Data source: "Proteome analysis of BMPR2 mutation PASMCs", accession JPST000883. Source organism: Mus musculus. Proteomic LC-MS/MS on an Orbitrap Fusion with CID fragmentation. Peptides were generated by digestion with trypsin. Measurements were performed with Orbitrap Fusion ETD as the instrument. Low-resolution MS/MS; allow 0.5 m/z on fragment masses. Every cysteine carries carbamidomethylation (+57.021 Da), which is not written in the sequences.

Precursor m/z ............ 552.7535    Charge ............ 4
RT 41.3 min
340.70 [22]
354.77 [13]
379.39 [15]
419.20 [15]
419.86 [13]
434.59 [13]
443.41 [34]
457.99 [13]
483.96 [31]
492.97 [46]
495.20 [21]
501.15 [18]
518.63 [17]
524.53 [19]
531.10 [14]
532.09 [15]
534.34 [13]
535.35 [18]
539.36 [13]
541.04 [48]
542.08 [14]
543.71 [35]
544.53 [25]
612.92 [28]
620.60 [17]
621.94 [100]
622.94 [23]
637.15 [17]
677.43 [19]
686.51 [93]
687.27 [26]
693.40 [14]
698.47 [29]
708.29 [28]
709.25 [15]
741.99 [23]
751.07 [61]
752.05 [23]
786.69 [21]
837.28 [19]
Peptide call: MKDDFAEEEEVQSFGYKR (strong, 90%)
Mass error: +0.4 ppm | Protein match: Collectin-12 (Colec12, Q8K4Q8) | Observed mass: 2206.985 Da | Order not fixed by the main ion series: M1-F5, S13-R18
Ion assignments:
340.70 [22] (unknown)
354.77 [13] (b6 2+)
379.39 [15] (y6 2+)
419.20 [15] (b7 2+)
419.86 [13] (unknown)
434.59 [13] (unknown)
443.41 [34] (y7 2+)
457.99 [13] (unknown)
483.96 [31] (b8 2+)
492.97 [46] (y8 2+)
495.20 [21] (unknown)
501.15 [18] (unknown)
518.63 [17] (unknown)
524.53 [19] (unknown)
531.10 [14] (unknown)
532.09 [15] (unknown)
534.34 [13] (unknown)
535.35 [18] (unknown)
539.36 [13] (b9-H2O 2+)
541.04 [48] (unknown)
542.08 [14] (unknown)
543.71 [35] (unknown)
544.53 [25] (unknown)
612.92 [28] (b10 2+ or y10-H2O 2+)
620.60 [17] (unknown)
621.94 [100] (y10 2+)
622.94 [23] (unknown)
637.15 [17] (b5)
677.43 [19] (unknown)
686.51 [93] (y11 2+)
687.27 [26] (unknown)
693.40 [14] (unknown)
698.47 [29] (unknown)
708.29 [28] (b6)
709.25 [15] (b6 iso1)
741.99 [23] (unknown)
751.07 [61] (y12 2+)
752.05 [23] (unknown)
786.69 [21] (y13 2+)
837.28 [19] (b7)